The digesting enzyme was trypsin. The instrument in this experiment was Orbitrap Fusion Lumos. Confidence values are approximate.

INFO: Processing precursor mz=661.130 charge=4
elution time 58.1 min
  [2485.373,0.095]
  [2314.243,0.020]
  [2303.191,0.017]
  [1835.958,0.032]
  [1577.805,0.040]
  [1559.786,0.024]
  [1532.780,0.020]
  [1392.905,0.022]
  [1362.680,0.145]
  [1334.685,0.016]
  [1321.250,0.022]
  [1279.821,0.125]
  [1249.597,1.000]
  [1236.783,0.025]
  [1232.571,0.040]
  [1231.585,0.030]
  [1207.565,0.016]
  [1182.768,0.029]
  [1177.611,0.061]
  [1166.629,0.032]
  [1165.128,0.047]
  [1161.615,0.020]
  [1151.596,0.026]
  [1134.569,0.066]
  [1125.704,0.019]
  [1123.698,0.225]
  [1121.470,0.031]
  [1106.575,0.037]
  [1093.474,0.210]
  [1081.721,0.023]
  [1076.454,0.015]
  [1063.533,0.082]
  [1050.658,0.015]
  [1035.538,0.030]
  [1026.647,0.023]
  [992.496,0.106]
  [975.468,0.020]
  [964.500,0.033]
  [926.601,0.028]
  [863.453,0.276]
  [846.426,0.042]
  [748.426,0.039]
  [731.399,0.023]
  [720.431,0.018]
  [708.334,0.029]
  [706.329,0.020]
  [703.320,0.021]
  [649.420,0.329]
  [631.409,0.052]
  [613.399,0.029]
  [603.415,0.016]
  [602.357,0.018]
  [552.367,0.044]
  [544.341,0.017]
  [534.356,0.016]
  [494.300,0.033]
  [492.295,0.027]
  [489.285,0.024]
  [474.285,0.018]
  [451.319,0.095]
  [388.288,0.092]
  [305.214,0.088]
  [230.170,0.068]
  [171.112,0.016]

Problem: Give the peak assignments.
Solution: 451.319 = y1 +K(tmtpro); 552.367 = y2 +T; 649.420 = y3 +P; 1081.721 = y4 +K(tmtpro); 1182.768 = y5 +T; 1279.821 = y6 +P; 1392.905 = y7 +L; 748.426 = b4; 863.453 = b5 +D; 992.496 = b6 +E; 1063.533 = b7 +A; 1134.569 = b8 +A; 1249.597 = b9 +D; 1362.680 = b10 +L; 534.356 = y2-H2O; 631.409 = y3-H2O; 602.357 = b3-NH3; 731.399 = b4-NH3; 846.426 = b5-NH3; 975.468 = b6-NH3; 1231.585 = b9-H2O; 1232.571 = b9-NH3; 720.431 = a4; 964.500 = a6; 1035.538 = a7; 1106.575 = a8; 1334.685 = a10; 1321.250 = parent++; 305.214 = intact tag

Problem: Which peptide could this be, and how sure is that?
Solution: {"(tmtpro)-RSAEDEAADLPTK(tmtpro)PTK(tmtpro)": "confident"}